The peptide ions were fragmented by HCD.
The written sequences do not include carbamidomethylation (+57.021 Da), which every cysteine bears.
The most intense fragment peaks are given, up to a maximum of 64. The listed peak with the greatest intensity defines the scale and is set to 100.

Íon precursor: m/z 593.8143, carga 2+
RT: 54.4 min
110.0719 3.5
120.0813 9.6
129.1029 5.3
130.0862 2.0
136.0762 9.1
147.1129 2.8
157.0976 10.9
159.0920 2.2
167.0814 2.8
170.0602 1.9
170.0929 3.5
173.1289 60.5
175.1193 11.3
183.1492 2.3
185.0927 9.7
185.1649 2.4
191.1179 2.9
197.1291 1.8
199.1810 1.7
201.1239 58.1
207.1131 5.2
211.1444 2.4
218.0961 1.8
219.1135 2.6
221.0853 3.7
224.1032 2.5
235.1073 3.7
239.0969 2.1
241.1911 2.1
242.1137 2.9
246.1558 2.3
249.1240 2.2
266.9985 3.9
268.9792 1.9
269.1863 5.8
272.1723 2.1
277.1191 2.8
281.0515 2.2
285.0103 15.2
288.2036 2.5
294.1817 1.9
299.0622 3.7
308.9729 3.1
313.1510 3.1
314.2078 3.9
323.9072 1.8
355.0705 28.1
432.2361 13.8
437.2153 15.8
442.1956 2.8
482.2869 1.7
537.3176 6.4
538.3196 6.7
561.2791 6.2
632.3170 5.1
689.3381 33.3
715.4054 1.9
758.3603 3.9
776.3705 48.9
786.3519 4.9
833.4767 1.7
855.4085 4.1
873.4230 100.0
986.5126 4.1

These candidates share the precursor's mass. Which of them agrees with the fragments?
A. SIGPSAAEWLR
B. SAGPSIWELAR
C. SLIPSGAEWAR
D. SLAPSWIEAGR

C
The b and y ion matches total 4 for A, 3 for B, 12 for C and 3 for D.

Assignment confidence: 0.99
Labelled peaks: int PS-CO = 157.10 | Imm-W = 159.09 | int PS-H2O = 167.08 | a2 = 173.13 | y1 = 175.12 | int IP-CO = 183.15 | int PS = 185.09 | b2 = 201.12 | int IP = 211.14 | int PSG-H2O = 224.10 | int PSG = 242.11 | y2 = 246.16 | int PSGA = 313.15 | b3 = 314.21 | y3 = 432.24 | y8++ = 437.22 | int PSGAE = 442.20 | y4 = 561.28 | y5 = 632.32 | y6 = 689.34 | y7-H2O = 758.36 | y7 = 776.37 | y8-H2O = 855.41 | y8 = 873.42 | y9 = 986.51